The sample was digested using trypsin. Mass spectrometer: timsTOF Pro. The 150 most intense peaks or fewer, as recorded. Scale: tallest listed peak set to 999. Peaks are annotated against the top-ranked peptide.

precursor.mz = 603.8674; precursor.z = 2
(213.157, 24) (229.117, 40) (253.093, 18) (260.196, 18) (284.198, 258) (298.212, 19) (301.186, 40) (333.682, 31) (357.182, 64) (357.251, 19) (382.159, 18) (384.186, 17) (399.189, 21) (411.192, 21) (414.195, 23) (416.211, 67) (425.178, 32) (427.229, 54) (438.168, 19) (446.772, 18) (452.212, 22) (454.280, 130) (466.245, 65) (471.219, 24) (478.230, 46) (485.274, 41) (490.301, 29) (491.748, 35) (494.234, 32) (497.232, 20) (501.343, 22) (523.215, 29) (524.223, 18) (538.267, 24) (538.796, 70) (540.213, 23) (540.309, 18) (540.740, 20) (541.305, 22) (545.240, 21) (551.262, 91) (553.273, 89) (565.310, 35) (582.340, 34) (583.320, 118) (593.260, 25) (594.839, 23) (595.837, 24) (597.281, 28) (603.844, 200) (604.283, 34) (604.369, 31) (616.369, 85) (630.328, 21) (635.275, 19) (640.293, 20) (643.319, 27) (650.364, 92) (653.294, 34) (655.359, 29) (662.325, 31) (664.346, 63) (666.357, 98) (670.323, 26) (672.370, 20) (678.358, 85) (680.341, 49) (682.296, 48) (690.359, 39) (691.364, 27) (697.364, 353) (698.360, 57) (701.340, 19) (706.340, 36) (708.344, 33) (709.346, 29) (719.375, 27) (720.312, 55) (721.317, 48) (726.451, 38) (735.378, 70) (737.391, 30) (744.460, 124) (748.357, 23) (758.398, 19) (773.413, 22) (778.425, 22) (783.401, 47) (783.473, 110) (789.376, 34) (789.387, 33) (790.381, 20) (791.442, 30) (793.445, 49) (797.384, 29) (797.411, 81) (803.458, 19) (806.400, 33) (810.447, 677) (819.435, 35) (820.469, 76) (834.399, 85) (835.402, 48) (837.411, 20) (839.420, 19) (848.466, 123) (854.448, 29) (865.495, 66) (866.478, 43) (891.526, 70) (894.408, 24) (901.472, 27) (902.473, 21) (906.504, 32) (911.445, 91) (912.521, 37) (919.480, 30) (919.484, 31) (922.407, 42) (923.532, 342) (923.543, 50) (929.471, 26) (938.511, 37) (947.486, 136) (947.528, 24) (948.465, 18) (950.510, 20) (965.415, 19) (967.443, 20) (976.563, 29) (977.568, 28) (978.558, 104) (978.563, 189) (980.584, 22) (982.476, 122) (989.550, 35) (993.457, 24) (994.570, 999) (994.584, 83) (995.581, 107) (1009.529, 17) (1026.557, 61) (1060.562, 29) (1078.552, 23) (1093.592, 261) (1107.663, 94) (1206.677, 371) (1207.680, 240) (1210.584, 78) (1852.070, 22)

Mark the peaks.
b2 (213.16) | y2 (260.20) | b3 (284.20) | int(IAI) (298.21) | y4 (454.28) | int(LNEH) (494.23) | y5-H2O (565.31) | y5 (583.32) | y6-NH3 (680.34) | y6 (697.36) | y7 (810.45) | y8-NH3 (906.50) | y8 (923.53) | b9 (947.53) | y9-H2O (976.56) | y9-H2O iso1 (977.57) | y9 (994.57) | y9 iso1 (995.58) | y10 (1107.66)

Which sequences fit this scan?
VIAILNEHGIK
ID confidence: very high, 99%